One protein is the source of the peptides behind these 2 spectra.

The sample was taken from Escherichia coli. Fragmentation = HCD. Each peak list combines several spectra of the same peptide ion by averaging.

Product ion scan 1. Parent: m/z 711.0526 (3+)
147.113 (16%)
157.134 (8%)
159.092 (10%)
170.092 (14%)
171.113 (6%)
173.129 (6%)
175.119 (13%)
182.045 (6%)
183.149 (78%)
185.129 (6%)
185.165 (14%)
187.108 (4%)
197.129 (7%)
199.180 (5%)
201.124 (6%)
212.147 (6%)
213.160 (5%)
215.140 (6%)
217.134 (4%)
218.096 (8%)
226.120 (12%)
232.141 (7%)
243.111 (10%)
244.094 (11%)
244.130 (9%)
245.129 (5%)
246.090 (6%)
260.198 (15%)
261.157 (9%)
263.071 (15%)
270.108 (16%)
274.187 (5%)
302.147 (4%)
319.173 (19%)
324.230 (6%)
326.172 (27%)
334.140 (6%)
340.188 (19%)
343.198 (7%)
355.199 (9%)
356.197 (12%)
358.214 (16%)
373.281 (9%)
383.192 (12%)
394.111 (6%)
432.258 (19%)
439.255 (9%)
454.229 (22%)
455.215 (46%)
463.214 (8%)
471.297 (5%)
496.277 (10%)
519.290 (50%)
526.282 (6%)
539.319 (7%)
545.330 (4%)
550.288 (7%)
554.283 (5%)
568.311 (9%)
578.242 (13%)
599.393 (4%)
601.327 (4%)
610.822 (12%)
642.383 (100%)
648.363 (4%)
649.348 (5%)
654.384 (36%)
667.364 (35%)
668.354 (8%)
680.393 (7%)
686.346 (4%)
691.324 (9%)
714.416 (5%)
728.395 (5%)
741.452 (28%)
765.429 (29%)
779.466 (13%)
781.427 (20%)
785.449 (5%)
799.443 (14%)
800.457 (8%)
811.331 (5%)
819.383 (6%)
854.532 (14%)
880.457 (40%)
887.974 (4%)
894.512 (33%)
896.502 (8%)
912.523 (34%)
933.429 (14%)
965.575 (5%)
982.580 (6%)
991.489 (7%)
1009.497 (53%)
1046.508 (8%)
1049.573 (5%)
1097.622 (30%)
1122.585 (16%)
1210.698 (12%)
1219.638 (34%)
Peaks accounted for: 147.113 [y1] | 159.092 [immonium W] | 260.198 [y2] | 270.108 [internal-PGD] | 324.230 [internal-IPI] | 326.172 [internal-PID] | 340.188 [internal-EIP] | 373.281 [y3] | 383.192 [internal-PGDI] | 439.255 [internal-IPID] | 454.229 [internal-PIDQ] | 496.277 [internal-PGDII] | 545.330 [y5] | 642.383 [y6] | 654.384 [y12^2+] | 741.452 [y7] | 854.532 [y8] | 965.575 [y9-NH3] | 1097.622 [y10] | 1210.698 [y11]
Likeliest peptide: E[Glu->pyro-Glu]NGWLEIPIDQLVPGDIIK
ID confidence: confident

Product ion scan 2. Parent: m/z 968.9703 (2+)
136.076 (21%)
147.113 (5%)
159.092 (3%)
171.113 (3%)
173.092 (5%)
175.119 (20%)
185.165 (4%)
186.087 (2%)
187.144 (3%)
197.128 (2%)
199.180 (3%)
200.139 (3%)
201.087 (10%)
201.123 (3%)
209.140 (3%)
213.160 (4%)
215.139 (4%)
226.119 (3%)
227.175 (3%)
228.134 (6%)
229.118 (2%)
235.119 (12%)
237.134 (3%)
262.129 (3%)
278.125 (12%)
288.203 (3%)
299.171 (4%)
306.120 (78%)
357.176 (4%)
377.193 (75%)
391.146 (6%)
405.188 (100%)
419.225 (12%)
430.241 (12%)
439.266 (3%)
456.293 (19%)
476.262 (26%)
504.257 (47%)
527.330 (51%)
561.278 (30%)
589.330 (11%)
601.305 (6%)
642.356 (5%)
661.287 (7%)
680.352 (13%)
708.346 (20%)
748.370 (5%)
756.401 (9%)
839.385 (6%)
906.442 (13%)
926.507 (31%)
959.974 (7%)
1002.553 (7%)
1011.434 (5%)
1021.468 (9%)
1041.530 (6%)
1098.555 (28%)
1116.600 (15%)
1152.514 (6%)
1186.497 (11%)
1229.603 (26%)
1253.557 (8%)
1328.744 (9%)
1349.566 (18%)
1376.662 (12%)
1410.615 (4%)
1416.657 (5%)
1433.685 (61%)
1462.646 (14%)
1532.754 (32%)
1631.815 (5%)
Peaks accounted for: 171.113 [internal-GI] | 175.119 [y1] | 200.139 [internal-IN-CO] | 209.140 [internal-HV-CO] | 228.134 [internal-IN] | 237.134 [internal-HV] | 278.125 [a3] | 288.203 [y2] | 306.120 [b3] | 377.193 [a4] | 405.188 [b4] | 439.266 [y4-NH3] | 456.293 [y4] | 476.262 [a5] | 504.257 [b5] | 527.330 [y5] | 561.278 [b6] | 642.356 [y6] | 680.352 [a7] | 708.346 [b7] | 756.401 [y7] | 839.385 [b8] | 926.507 [y9] | 959.974 [precursor-H2O^2+] | 1011.434 [b10] | 1041.530 [y10] | 1098.555 [y11] | 1229.603 [y12] | 1376.662 [y13] | 1410.615 [b14] | 1416.657 [y14-NH3] | 1433.685 [y14] | 1532.754 [y15] | 1631.815 [y16]
Likeliest peptide: E[Glu->pyro-Glu]GHVVGFMGDGINDAPALR
ID confidence: confident

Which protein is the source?
Magnesium-transporting ATPase, P-type 1 (mgtA, P0ABB8).

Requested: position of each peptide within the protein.
ENGWLEIPIDQLVPGDIIK (168-186), EGHVVGFMGDGINDAPALR (632-650).

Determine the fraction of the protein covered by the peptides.
Coverage = 38/898 residues = 4%.